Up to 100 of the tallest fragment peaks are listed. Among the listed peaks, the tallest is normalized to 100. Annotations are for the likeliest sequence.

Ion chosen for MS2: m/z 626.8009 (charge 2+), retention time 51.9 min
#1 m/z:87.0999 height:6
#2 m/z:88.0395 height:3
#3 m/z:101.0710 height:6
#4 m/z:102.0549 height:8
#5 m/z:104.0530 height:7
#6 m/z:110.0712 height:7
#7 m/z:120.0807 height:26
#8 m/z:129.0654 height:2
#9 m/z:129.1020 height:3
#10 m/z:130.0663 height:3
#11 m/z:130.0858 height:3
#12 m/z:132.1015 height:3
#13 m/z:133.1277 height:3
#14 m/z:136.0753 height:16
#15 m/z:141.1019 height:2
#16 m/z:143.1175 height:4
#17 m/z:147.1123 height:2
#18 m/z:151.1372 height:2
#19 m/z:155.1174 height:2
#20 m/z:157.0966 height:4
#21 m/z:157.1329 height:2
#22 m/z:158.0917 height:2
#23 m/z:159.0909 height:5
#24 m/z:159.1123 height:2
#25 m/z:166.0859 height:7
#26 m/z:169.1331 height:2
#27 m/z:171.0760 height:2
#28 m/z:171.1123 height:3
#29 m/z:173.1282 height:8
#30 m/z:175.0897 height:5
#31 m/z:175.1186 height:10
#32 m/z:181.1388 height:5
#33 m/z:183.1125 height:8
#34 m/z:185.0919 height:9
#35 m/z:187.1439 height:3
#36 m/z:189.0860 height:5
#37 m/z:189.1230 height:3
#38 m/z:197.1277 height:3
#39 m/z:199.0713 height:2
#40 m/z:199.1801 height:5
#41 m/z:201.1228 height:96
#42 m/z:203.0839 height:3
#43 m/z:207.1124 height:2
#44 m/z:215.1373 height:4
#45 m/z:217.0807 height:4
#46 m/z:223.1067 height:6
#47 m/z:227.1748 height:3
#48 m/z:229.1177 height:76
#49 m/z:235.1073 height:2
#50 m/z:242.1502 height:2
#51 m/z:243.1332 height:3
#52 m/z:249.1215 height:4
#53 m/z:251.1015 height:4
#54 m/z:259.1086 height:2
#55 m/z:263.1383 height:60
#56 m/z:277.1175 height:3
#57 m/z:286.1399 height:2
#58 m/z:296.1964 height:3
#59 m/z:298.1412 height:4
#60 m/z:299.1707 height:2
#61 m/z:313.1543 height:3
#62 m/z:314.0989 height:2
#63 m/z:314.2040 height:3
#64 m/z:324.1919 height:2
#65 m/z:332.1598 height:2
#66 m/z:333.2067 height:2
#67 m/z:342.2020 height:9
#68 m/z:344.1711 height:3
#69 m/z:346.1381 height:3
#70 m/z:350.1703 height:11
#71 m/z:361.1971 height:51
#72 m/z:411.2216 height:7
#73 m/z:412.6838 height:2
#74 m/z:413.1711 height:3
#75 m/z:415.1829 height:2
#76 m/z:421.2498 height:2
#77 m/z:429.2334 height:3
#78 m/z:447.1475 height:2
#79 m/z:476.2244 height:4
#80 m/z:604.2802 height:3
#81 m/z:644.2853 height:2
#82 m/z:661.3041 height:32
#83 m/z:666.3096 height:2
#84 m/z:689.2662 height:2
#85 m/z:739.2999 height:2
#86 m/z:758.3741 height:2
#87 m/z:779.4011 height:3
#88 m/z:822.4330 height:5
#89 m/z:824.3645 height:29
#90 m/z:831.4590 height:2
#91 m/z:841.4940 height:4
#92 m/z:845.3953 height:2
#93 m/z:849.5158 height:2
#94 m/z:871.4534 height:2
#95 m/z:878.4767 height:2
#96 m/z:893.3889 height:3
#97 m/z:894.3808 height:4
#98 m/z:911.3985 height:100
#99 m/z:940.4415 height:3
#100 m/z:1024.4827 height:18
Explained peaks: 175.1186 -> y1, 361.1971 -> y2, 476.2244 -> y3, 604.2802 -> y4, 661.3041 -> y5, 824.3645 -> y6, 412.6838 -> y6++, 911.3985 -> y7, 1024.4827 -> y8, 229.1177 -> b2, 342.2020 -> b3, 429.2334 -> b4, 158.0917 -> y1-NH3, 344.1711 -> y2-NH3, 893.3889 -> y7-H2O, 324.1919 -> b3-H2O, 411.2216 -> b4-H2O, 88.0395 -> a1, 201.1228 -> a2, 314.2040 -> a3, 199.1801 -> internal-LI-CO, 223.1067 -> internal-SY-CO, 227.1748 -> internal-LI, 251.1015 -> internal-SY, 101.0710 -> Imm-Q, 136.0753 -> Imm-Y, 159.0909 -> Imm-W
Proposed sequence: DLISYGQDWR (confident, 99%)
Mass error: -0.9 ppm | Share of listed intensity explained: 60% | Bond coverage: 8 of 9 | Species: Homo sapiens | Neutral mass: 1251.587 Da

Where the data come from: The material is from Homo sapiens. Sample details: strain: HCA2-hTert; material: primary fibroblasts; genotype: ATG5 knockout; treatment: heavy SILAC labeling (13C6 Arg, 13C6 Lys); time: 4 days of labeling; medium: SILAC MEM with 15% dialyzed FBS; setting: confluent quiescent culture; fraction: 3. Which fragmentation method? HCD.